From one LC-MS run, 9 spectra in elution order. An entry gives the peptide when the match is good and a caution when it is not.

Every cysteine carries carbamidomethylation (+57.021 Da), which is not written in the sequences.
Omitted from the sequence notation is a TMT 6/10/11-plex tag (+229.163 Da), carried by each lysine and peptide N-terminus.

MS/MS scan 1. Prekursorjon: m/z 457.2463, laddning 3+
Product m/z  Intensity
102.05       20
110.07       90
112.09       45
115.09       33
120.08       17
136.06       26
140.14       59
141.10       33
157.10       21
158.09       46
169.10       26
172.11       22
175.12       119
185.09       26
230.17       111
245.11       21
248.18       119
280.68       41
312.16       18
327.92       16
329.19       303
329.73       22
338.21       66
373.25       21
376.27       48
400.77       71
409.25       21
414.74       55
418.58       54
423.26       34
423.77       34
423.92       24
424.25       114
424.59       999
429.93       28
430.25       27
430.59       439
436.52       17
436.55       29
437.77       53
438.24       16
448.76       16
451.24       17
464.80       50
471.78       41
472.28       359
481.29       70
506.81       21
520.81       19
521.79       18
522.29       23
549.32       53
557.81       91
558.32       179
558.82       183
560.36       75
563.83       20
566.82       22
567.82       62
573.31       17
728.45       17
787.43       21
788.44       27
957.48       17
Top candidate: AKSES[+79.9663]PGR [confident]
Bonds covered: 5 of 7 | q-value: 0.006 | Order taken from the database: A1-K2, P6-G7
Peak identities:
175.12: y1 +R
329.19: y3 +PG
329.73: b2²⁺ +AK
373.25: b3²⁺ +S
437.77: b4²⁺ +E
158.09: y1-NH3
312.16: y3-NH3
472.28: b5-H3PO4²⁺
520.81: b6-H3PO4²⁺
549.32: b7-H3PO4²⁺
424.59: p-H3PO4³⁺
451.24: p-H2O³⁺
102.05: E immonium
112.09: R-NH3 immonium
230.17: cleaved tag

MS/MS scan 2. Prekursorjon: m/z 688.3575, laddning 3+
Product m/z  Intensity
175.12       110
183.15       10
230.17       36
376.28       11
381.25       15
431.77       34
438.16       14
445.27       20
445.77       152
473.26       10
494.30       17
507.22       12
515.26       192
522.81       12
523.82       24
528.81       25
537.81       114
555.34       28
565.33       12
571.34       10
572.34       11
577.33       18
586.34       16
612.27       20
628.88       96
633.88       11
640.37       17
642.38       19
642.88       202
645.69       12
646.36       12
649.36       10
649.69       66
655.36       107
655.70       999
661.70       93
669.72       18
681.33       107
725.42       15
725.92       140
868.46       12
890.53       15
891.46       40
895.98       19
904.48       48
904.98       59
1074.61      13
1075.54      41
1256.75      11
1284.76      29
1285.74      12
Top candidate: SSKEPSPIPS[+79.9663]PGADR [confident]
Bonds covered: 8 of 14 | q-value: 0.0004 | Order taken from the database: S1-K3, P9-S10, P11-D14
Peak identities:
175.12: y1 +R
515.26: y5
381.25: b3²⁺ +SSK
890.53: b4 +E
445.77: b4²⁺
494.30: b5²⁺ +P
1074.61: b6 +S
537.81: b6²⁺
586.34: b7²⁺ +P
1284.76: b8 +I
642.88: b8²⁺
681.33: y7-H3PO4
891.46: y9-H3PO4
1075.54: y11-H3PO4
528.81: b6-H2O²⁺
577.33: b7-H2O²⁺
633.88: b8-H2O²⁺
725.92: b10-H3PO4²⁺
895.98: b14-H3PO4²⁺
1256.75: a8
655.70: p-H3PO4³⁺
230.17: cleaved tag

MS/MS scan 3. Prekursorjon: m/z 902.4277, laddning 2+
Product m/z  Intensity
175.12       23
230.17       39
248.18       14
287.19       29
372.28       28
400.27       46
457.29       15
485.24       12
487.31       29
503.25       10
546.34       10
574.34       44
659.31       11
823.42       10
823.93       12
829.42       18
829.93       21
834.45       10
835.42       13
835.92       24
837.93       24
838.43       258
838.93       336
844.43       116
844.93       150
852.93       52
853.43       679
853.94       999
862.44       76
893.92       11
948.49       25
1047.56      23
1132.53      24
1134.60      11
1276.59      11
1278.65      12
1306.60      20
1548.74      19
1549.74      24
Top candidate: GISSPYNVSSGPS[+79.9663]SR [tentative]; or GISSPYNVSSGPSS[+79.9663]R [doubtful]; or GISSPYNVSS[+79.9663]GPSSR [doubtful]
Peak identities for the first candidate:
175.12: y1 +R
287.19: b1 +G
400.27: b2 +I
487.31: b3 +S
574.34: b4 +S
834.45: b6 +PY
948.49: b7 +N
1047.56: b8 +V
1134.60: b9 +S
1278.65: b11 +SG
485.24: y5-H3PO4
659.31: y7-H3PO4
1132.53: y11-H3PO4
1306.60: y13-H3PO4
372.28: a2
546.34: a4
853.43: p-H3PO4²⁺
893.92: p-NH3²⁺
230.17: cleaved tag
853.94: p-H3PO4²⁺+i

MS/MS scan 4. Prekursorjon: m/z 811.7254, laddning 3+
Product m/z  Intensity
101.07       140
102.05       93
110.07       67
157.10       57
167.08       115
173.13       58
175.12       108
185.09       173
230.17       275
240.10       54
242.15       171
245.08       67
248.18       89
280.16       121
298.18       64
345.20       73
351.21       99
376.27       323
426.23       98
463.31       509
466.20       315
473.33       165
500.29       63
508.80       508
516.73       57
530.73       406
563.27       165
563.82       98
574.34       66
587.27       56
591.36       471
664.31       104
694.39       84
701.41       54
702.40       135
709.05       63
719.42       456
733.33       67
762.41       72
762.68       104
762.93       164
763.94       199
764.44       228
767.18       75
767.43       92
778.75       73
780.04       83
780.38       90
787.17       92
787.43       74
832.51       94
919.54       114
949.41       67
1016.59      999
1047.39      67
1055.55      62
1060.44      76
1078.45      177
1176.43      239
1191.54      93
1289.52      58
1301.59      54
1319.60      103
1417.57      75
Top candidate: DM[+15.9949]ATS[+79.9663]TDELQPSIQQSK [fairly confident]; or DM[+15.9949]ATST[+79.9663]DELQPSIQQSK [doubtful]
Bonds covered: 13 of 16 | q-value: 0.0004 | Order taken from the database: M2-A3, S5-D7
Peak identities for the first candidate:
376.27: y1 +K
463.31: y2 +S
591.36: y3 +Q
719.42: y4 +Q
832.51: y5 +I
919.54: y6 +S
1016.59: y7 +P
508.80: y7²⁺
345.20: b1 +D
563.27: b3 +M[+15.9949]A
664.31: b4 +T
1047.39: b7 +S[+79.9663]TD
1176.43: b8 +E
1289.52: b9 +L
1417.57: b10 +Q
574.34: y3-NH3
701.41: y4-H2O
702.40: y4-NH3
351.21: y4-H2O²⁺
500.29: y7-NH3²⁺
563.82: y8-H2O²⁺
733.33: b5-H3PO4
949.41: b7-H3PO4
1078.45: b8-H3PO4
1191.54: b9-H3PO4
1319.60: b10-H3PO4
157.10: internal PS-CO
167.08: internal PS-H2O
185.09: internal PS
242.15: internal LQ
245.08: internal DE
280.16: internal PSI-H2O
298.18: internal PSI
426.23: internal LQPS
101.07: Q immonium
102.05: E immonium
230.17: cleaved tag

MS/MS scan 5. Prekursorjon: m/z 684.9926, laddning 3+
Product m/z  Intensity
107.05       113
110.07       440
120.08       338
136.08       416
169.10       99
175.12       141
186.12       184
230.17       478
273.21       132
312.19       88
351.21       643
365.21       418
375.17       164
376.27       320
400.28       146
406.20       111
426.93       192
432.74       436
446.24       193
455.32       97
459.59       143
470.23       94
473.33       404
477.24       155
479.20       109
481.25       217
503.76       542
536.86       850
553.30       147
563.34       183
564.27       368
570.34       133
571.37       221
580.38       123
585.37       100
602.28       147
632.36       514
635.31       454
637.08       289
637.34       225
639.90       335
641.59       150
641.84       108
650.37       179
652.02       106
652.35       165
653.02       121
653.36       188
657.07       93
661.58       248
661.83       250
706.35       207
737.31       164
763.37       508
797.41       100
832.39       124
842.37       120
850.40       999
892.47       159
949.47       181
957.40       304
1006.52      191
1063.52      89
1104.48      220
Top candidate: GLYS[+79.9663]PYNVSGAASASGSR [confident]
Bonds covered: 12 of 17 | Order taken from the database: G1-L2, S4-Y6, S15-S17
Peak identities:
175.12: y1 +R
406.20: y4 +SGS
477.24: y5 +A
564.27: y6 +S
635.31: y7 +A
706.35: y8 +A
763.37: y9 +G
850.40: y10 +S
949.47: y11 +V
1063.52: y12 +N
400.28: b2 +GL
563.34: b3 +Y
832.39: y10-H2O
737.31: y15-NH3²⁺
632.36: b4-H3PO4
892.47: b6-H3PO4
1006.52: b7-H3PO4
375.17: internal PYN
136.08: Y immonium
230.17: cleaved tag

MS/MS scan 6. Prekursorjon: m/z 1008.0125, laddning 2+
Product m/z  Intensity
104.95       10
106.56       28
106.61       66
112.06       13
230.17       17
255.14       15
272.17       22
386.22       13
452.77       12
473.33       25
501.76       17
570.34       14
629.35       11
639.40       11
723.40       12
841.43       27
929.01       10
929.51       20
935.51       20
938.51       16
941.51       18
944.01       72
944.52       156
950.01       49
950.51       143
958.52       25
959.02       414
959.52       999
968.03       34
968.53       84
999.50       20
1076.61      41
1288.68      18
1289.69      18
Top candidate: S[+79.9663]SSRPDLTAVGYSLPR [doubtful]; or SS[+79.9663]SRPDLTAVGYSLPR [doubtful]; or SSS[+79.9663]RPDLTAVGYSLPR [doubtful]
Peak identities for the first candidate:
272.17: y2 +PR
1076.61: y10
1288.68: y12 +PD
255.14: y2-NH3
386.22: b2-H3PO4
629.35: b4-H3PO4
841.43: b6-H3PO4
723.40: b12-H3PO4²⁺
959.02: p-H3PO4²⁺
999.50: p-NH3²⁺
230.17: cleaved tag
1289.69: y12+i

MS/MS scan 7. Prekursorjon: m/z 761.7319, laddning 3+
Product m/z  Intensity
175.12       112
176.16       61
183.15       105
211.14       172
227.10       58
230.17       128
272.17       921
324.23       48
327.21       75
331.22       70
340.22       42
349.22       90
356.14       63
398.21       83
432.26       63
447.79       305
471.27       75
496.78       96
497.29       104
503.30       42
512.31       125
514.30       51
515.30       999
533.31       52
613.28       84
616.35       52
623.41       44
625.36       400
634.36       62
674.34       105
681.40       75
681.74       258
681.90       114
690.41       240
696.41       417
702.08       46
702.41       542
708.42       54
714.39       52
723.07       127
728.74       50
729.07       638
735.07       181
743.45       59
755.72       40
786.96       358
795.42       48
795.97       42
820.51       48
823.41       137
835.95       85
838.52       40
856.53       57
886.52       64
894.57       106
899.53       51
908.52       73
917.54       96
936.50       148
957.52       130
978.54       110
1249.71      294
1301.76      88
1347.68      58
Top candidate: TTT[+79.9663]PIIPEEPVKS[+79.9663]PR [confident]
Bonds covered: 8 of 14 | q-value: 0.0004 | Order taken from the database: P4-I5, P7-E9, P10-S13
Peak identities:
175.12: y1 +R
272.17: y2 +P
496.78: y6²⁺
1347.68: y9 +PEE
674.34: y9²⁺
835.95: y12²⁺ +PII
331.22: b1 +T
432.26: b2 +T
613.28: b3 +T[+79.9663]
823.41: b5 +PI
936.50: b6 +I
894.57: y6-H3PO4
447.79: y6-H3PO4²⁺
512.31: y7-H3PO4²⁺
1249.71: y9-H3PO4
625.36: y9-H3PO4²⁺
681.90: y10-H3PO4²⁺
786.96: y12-H3PO4²⁺
515.30: b3-H3PO4
838.52: b6-H3PO4
957.52: b13-H3PO4²⁺
795.42: a5
729.07: p-H3PO4³⁺
755.72: p-H2O³⁺
183.15: internal PI-CO
211.14: internal PI
227.10: internal PE
324.23: internal PII
356.14: internal PEE
230.17: cleaved tag

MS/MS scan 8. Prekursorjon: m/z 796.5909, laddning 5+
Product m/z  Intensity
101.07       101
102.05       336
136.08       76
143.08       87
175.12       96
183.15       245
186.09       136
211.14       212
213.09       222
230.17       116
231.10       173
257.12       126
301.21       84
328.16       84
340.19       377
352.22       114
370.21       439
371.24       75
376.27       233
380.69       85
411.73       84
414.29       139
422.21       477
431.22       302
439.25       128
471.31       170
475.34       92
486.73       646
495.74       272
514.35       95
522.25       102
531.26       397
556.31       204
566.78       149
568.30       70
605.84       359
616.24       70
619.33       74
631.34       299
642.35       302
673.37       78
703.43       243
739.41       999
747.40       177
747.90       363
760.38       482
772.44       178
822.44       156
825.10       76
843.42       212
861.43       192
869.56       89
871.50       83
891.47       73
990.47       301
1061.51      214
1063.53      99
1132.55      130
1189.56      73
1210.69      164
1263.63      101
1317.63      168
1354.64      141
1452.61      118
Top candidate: ALGCETEAAGQPLEVEEGKVPSSTCT[+79.9663]PPSSPVR [fairly confident]
Bonds covered: 16 of 32 | Order taken from the database: P12-V20, P21-T26, P28-S30, P31-V32
Peak identities:
175.12: y1 +R
371.24: y3 +PV
642.35: y6 +PSS
739.41: y7 +P
370.21: y7²⁺
1452.61: y13
301.21: b1 +A
414.29: b2 +L
471.31: b3 +G
631.34: b4 +C
760.38: b5 +E
861.43: b6 +T
990.47: b7 +E
1061.51: b8 +A
1132.55: b9 +A
1189.56: b10 +G
1317.63: b11 +Q
822.44: y8-H3PO4
411.73: y8-H3PO4²⁺
1354.64: y13-H3PO4
1063.53: y18-H3PO4²⁺
843.42: b6-H2O
257.12: internal AGQ
328.16: internal AAGQ
340.19: internal PLE
439.25: internal PLEV
514.35: internal GKV
568.30: internal PLEVE
673.37: internal EEGK
101.07: Q immonium
102.05: E immonium
230.17: cleaved tag

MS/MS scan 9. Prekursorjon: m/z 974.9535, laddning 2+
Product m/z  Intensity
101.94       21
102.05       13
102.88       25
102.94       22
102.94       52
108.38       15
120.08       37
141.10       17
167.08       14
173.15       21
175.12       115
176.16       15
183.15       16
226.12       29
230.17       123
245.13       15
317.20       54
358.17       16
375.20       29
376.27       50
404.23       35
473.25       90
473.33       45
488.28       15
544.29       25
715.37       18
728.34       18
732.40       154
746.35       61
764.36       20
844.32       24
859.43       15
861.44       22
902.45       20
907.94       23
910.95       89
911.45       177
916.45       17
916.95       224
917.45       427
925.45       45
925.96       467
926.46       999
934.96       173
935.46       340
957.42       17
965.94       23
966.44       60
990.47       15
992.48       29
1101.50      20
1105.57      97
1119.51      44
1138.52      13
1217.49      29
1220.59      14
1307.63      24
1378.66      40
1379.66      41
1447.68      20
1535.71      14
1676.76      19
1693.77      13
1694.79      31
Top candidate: SSS[+79.9663]ASDIMEPFIAER [confident]
Bonds covered: 12 of 14 | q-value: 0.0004 | Order taken from the database: P10-F11, A13-E14
Peak identities:
175.12: y1 +R
375.20: y3 +AE
488.28: y4 +I
732.40: y6 +PF
861.44: y7 +E
992.48: y8 +M
1105.57: y9 +I
1220.59: y10 +D
1307.63: y11 +S
1378.66: y12 +A
317.20: b1 +S
404.23: b2 +S
844.32: b6
957.42: b7 +I
1217.49: b9 +ME
358.17: y3-NH3
715.37: y6-NH3
1447.68: y13-H3PO4
473.25: b3-H3PO4
544.29: b4-H3PO4
746.35: b6-H3PO4
859.43: b7-H3PO4
990.47: b8-H3PO4
1119.51: b9-H3PO4
925.96: p-H3PO4²⁺
965.94: p-H2O²⁺
966.44: p-NH3²⁺
102.05: E immonium
120.08: F immonium
230.17: cleaved tag
926.46: p-H3PO4²⁺+i
1379.66: y12+i

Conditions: Sample organism: Danio rerio. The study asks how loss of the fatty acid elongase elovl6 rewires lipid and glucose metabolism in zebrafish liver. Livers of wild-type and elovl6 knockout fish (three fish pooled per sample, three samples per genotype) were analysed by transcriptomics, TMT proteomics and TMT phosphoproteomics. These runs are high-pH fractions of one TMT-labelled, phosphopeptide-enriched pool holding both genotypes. Sample conditions: material: liver; extract: IMAC phosphopeptide enrichment; tmt mix: wild type and elovl6 knockout livers. The peptides result from digestion with trypsin. MS instrument: Q Exactive Plus | fragmentation: HCD.